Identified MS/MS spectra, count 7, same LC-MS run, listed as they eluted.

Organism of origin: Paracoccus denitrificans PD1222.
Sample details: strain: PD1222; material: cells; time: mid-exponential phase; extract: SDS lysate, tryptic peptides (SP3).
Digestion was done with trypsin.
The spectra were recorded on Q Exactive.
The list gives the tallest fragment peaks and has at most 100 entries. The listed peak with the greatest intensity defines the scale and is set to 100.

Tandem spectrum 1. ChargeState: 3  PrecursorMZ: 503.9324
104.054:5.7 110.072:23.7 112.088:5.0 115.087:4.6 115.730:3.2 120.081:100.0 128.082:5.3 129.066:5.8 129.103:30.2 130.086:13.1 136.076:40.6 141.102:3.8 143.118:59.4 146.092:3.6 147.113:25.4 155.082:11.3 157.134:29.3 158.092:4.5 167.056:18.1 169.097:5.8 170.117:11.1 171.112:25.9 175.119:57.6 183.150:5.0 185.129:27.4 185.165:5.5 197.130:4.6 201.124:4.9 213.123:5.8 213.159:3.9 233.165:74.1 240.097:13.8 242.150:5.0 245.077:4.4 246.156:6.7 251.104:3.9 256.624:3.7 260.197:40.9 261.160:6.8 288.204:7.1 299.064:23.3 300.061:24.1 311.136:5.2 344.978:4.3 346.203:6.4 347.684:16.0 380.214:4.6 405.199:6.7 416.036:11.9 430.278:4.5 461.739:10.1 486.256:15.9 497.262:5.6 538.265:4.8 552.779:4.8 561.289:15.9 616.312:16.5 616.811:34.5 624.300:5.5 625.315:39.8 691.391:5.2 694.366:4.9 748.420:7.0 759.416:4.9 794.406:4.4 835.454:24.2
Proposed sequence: FIQQAIDYEARR [99%]
PTMs: none
Explained intensity: 49%
Fragment ions: imm. R-17 (112.088), imm. F (120.081), imm. Y (136.076), int(AI-28) (157.134), y1-17 (158.092), y1 (175.119), int(AI) (185.129), a2 (233.165), int(IQ) (242.150), b2 (261.160), y5^2+ (347.684), y6^2+ (405.199), y7^2+ (461.739), y8^2+ (497.262), y9-17^2+ (552.779), y9^2+ (561.289), y10-18^2+ (616.312), y10-17^2+ (616.811), y10^2+ (625.315), y5 (694.366)

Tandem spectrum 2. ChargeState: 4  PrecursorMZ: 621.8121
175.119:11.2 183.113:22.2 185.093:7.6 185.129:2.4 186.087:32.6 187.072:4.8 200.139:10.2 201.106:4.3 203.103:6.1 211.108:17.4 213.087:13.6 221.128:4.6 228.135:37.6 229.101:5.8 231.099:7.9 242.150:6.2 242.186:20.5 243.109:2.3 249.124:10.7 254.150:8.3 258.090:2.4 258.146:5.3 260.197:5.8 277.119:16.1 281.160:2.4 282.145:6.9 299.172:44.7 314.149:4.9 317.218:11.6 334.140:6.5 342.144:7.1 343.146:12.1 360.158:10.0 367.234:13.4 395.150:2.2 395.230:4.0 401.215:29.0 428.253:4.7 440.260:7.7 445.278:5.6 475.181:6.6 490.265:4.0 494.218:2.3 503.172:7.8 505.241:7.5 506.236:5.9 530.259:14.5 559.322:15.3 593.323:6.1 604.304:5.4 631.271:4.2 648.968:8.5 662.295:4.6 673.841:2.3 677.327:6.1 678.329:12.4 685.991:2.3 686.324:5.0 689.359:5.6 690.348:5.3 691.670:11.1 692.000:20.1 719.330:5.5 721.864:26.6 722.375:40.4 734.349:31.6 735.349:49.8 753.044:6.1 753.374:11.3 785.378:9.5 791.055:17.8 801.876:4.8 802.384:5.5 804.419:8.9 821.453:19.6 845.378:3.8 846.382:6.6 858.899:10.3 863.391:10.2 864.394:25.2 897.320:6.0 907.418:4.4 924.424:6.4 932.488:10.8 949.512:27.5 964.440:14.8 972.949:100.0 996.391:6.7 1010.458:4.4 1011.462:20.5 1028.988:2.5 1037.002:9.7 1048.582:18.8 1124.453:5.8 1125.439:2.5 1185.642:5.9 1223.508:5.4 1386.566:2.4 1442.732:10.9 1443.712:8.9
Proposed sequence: INALKPMNC[Carbamidomethyl]PC[Carbamidomethyl]HVQVYNQGLK [99%]
PTMs: carbamidomethylation on C9 and carbamidomethylation on C11
Explained intensity: 54%
Fragment ions: int(AL) (185.129), int(NA) (186.087), a2 (200.139), int(PM-28) (201.106), b2-17 (211.108), b2 (228.135), int(PM) (229.101), y2-18 (242.186), int(NQ) (243.109), int(C[Carbamidomethyl]P) (258.090), y2 (260.197), b3-18 (281.160), b3-17 (282.145), b3 (299.172), y3 (317.218), int(PMN) (343.146), int(PC[Carbamidomethyl]H) (395.150), b4-17 (395.230), y4-17 (428.253), y4 (445.278), int(VQVY) (490.265), int(PC[Carbamidomethyl]HV) (494.218), int(PMNC[Carbamidomethyl]) (503.172), int(QVYN) (505.241), y5 (559.322), y10^2+ (593.323), y16^3+ (648.968), y17^3+ (691.670), y17^3+ M+1 (692.000), y12^2+ (721.864), y19^3+ (753.044), y19^3+ M+1 (753.374), y20^3+ (791.055), y13^2+ (801.876), y13^2+ M+1 (802.384), y7-17 (804.419), y7 (821.453), y14^2+ (858.899), y15^2+ (924.424), y8-17 (932.488), y8 (949.512), y16-17^2+ (964.440), y16^2+ (972.949), y17^2+ (1037.002), y9 (1048.582), y10 (1185.642), y12 (1442.732)
Probably co-isolated: ETFEGFEPER (2+), giving y1 (175.119), b2 (231.099), y3 (401.215), y4 (530.259), y5 (677.327), y6 (734.349), y7 (863.391), y8 (1010.458)

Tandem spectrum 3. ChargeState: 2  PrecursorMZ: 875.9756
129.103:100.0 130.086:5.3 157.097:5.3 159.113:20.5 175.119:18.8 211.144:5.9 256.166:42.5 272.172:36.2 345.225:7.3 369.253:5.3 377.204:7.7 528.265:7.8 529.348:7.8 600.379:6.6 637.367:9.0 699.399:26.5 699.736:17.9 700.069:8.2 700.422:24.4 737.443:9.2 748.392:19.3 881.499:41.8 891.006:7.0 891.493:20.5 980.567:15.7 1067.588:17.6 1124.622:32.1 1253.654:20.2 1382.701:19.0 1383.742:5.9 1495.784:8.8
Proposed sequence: GVVLEEGSVGSHAAIVAR [99%]
PTMs: none
Explained intensity: 65%
Fragment ions: a2 (129.103), b2 (157.097), y1 (175.119), b3 (256.166), y3 (345.225), b4 (369.253), y5 (529.348), y6 (600.379), y7 (737.443), y15^2+ (748.392), y9 (881.499), y10 (980.567), y11 (1067.588), y12 (1124.622), y13 (1253.654), y14 (1382.701), y15 (1495.784)

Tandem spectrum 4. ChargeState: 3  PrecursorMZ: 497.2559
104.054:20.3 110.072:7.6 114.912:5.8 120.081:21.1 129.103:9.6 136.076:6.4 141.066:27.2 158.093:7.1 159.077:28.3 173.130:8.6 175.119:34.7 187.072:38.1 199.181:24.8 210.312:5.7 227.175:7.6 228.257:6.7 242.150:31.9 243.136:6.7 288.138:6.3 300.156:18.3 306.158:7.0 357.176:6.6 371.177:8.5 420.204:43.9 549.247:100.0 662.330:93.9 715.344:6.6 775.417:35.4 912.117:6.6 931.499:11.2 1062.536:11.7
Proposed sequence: GELQMGVLIENMR [99%]
PTMs: none
Explained intensity: 83%
Fragment ions: imm. M (104.054), y1-17 (158.093), a2 (159.077), y1 (175.119), b2 (187.072), int(LI-28) (199.181), int(LI) (227.175), int(LQ) (242.150), int(EL) (243.136), int(MGV) (288.138), b3 (300.156), y2 (306.158), int(IEN) (357.176), y3 (420.204), y4 (549.247), y5 (662.330), b7 (715.344), y6 (775.417), y8 (931.499), y9 (1062.536)

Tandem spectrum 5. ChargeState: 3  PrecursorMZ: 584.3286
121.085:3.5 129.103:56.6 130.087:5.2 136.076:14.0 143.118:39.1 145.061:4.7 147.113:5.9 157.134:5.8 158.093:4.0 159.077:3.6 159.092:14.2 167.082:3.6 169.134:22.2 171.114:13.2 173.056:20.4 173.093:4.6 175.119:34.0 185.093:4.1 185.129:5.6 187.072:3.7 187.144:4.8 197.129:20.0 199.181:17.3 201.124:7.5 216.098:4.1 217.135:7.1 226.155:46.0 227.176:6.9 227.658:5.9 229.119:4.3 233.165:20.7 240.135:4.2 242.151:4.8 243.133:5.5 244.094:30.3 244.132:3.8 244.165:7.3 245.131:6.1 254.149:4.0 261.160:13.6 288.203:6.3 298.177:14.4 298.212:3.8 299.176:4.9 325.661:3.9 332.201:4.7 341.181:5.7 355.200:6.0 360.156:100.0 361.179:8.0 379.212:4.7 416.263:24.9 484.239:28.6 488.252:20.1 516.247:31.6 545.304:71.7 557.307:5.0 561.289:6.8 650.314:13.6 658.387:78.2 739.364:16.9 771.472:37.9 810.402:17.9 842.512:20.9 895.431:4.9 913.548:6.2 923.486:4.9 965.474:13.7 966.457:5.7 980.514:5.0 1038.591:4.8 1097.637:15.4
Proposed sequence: GLPVTGEPSAALLEQLR [99%]
PTMs: none
Explained intensity: 38%
Fragment ions: a2 (143.118), y1-17 (158.093), b2 (171.114), y1 (175.119), y2 (288.203), int(PVT) (298.177), int(ALL) (298.212), int(PVTG) (355.200), y3 (416.263), int(PVTGE) (484.239), y4 (545.304), y5 (658.387), y6 (771.472), y7 (842.512), y8 (913.548), b11 (980.514), y10 (1097.637)

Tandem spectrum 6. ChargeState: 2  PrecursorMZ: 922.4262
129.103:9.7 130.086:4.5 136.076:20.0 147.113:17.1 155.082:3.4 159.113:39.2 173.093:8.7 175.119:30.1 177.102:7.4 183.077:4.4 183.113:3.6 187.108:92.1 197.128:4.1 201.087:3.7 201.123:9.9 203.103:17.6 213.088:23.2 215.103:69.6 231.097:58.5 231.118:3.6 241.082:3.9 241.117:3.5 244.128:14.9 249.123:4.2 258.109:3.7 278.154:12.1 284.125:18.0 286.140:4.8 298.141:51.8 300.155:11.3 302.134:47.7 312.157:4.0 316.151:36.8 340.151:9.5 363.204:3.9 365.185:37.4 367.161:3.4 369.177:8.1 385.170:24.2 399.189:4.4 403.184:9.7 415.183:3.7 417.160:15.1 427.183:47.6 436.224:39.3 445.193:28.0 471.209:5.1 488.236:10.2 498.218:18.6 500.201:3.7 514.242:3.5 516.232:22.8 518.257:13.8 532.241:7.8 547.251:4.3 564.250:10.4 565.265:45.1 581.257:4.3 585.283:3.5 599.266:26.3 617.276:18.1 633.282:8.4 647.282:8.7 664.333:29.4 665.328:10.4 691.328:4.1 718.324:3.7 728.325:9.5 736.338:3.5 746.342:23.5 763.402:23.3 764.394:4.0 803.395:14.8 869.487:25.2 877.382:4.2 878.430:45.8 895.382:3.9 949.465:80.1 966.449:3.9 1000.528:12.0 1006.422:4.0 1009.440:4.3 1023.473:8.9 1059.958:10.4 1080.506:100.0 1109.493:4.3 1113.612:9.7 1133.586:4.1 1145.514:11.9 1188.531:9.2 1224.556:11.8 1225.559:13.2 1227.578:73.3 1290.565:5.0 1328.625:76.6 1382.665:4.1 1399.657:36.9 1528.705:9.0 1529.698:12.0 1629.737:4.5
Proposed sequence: DVTEATFMADVVEASMK [99%]
PTMs: none
Explained intensity: 75%
Fragment ions: y1-18 (129.103), y1-17 (130.086), y1 (147.113), int(AT-18) (155.082), int(AT) (173.093), int(EA-18) (183.077), int(VT-18) (183.113), a2 (187.108), int(EA) (201.087), int(VT) (201.123), int(TE-28) (203.103), int(TE-18) (213.088), b2 (215.103), int(TE) (231.097), int(TF) (249.123), y2 (278.154), int(TEA-18) (284.125), int(ADV) (286.140), b3-18 (298.141), int(VEA) (300.155), int(TEA) (302.134), b3 (316.151), y3 (365.185), int(TEAT) (403.184), b4-18 (427.183), y4 (436.224), b4 (445.193), a5 (488.236), b5-18 (498.218), b5 (516.232), y10-17^2+ (532.241), y5-18 (547.251), y5 (565.265), b6-18 (599.266), b6 (617.276), y6 (664.333), y13-18^2+ (691.328), b7-18 (746.342), y7 (763.402), b8-18 (877.382), y8 (878.430), b8 (895.382), y9 (949.465), y10 (1080.506), y11 (1227.578), y12 (1328.625), y13 (1399.657), y14 (1528.705), y14 M+1 (1529.698), y15 (1629.737)

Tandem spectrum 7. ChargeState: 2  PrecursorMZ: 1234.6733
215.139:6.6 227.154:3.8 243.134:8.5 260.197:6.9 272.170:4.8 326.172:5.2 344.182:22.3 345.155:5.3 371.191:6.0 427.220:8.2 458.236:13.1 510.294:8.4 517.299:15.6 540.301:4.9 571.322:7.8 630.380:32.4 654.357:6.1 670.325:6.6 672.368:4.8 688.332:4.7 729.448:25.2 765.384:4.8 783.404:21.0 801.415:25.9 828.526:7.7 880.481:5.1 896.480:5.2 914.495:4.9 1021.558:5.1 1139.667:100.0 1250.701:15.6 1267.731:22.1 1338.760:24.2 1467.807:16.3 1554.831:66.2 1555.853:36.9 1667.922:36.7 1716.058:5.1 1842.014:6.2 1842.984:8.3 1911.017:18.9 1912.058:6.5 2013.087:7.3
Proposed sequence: IETLTGWLSEAQPDVVVLQEIK [99%]
PTMs: none
Explained intensity: 78%
Fragment ions: a2 (215.139), b2 (243.134), y2 (260.197), b3-18 (326.172), b3 (344.182), int(TGW) (345.155), int(LQE) (371.191), int(PDVVV) (510.294), y4 (517.299), b5-18 (540.301), y5 (630.380), y6 (729.448), b7-18 (783.404), b7 (801.415), y7 (828.526), b8-18 (896.480), b8 (914.495), y10 (1139.667), y11-17 (1250.701), y11 (1267.731), y12 (1338.760), y13 (1467.807), y14 (1554.831), y15 (1667.922), y17 (1911.017)